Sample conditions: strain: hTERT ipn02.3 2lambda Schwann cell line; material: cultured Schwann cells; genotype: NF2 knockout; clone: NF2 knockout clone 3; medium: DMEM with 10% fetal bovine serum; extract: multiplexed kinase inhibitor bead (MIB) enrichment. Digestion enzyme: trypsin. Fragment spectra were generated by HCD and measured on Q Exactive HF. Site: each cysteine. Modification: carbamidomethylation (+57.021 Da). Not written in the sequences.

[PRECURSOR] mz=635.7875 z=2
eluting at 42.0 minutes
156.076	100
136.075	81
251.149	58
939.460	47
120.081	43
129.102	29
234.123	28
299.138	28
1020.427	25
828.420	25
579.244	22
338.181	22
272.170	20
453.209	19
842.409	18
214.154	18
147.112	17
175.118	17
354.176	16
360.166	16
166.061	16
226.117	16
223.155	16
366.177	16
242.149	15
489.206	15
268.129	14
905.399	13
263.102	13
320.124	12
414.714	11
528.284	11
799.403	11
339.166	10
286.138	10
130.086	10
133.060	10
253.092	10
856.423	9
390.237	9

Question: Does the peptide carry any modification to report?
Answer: The answer is no.

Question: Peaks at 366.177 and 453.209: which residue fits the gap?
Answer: Difference 87.032, in line with serine (S) (residue mass 87.032).

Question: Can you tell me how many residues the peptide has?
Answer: It has 11 residues.

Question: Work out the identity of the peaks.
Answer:
- y1, 156.08
- y3, 360.17
- y4, 489.21
- y8, 905.40
- y9, 1020.43
- y10++, 579.24
- b2, 251.15
- b3, 366.18
- b4, 453.21
- a2, 223.16
- a3, 338.18
- internal-HD, 253.09
- imm F, 120.08

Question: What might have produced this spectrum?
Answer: LHDSISEEGFH
Match probability: 99%

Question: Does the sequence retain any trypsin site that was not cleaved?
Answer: No.

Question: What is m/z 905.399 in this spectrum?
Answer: The peak at m/z 905.399 is the ion y8, which here means the last 8 residues (SISEEGFH), charge 1+.